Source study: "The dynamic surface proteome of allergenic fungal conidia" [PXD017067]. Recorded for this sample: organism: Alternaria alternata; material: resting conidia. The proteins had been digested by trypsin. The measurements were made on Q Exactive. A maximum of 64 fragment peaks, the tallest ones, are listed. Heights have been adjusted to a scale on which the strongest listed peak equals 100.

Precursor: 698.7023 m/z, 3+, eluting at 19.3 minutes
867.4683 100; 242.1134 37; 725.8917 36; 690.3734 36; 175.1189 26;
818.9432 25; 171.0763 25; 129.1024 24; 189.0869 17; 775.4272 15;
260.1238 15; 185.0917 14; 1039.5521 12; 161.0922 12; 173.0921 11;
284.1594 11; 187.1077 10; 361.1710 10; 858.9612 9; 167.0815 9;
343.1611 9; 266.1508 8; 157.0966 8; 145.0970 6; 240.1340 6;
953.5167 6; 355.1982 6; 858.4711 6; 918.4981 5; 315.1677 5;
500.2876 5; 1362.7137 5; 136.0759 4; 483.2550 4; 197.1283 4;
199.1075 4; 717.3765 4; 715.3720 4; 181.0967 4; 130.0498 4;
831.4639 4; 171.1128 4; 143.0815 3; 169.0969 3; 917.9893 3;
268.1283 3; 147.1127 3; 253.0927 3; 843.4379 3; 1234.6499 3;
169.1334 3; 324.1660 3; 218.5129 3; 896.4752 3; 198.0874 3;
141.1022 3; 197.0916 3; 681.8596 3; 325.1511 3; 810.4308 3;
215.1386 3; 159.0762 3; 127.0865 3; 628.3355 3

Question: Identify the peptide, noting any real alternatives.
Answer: TSATPSVAPSRPVQSGAPVER (prob. 0.99)

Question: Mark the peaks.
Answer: AP-CO internal at 141.1022 | AT-CO internal at 145.0970 | PS-CO internal at 157.0966 | SA internal at 159.0762 | a2 at 161.0922 | PS-H2O internal at 167.0815 | AP internal at 169.0969 | PV-CO internal at 169.1334 | b2-H2O at 171.0763 | VA internal at 171.1128 | AT internal at 173.0921 | y1 at 175.1189 | TP-H2O internal at 181.0967 | PS internal at 185.0917 | SV internal at 187.1077 | b2 at 189.0869 | PV internal at 197.1283 | TP internal at 199.1075 | b3-H2O at 242.1134 | b3 at 260.1238 | PSV-H2O internal at 266.1508 | PSV internal at 284.1594 | VQS internal at 315.1677 | b4-H2O at 343.1611 | PSVA internal at 355.1982 | b4 at 361.1710 | y4-NH3 at 483.2550 | y4 at 500.2876 | y6 at 628.3355 | b14-NH3 2+ at 681.8596 | b14 2+ at 690.3734 | y14-NH3 2+ at 717.3765 | y14 2+ at 725.8917 | y15 2+ at 775.4272 | y16-NH3 2+ at 810.4308 | y16 2+ at 818.9432 | y8 at 843.4379 | y17-H2O 2+ at 858.4711 | y17-NH3 2+ at 858.9612 | y17 2+ at 867.4683 | y18 2+ at 917.9893 | y18 2+ 13C at 918.4981 | y19 2+ at 953.5167 | y10 at 1039.5521 | b13-NH3 at 1234.6499 | b14-NH3 at 1362.7137

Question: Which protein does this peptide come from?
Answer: Translation initiation factor 5A-like N-terminal domain-containing protein (AA0117_g4988, A0A4Q4NIL3, Alternaria alternata), residues 447 to 467; the same sequence is also encoded elsewhere (other genes: 1).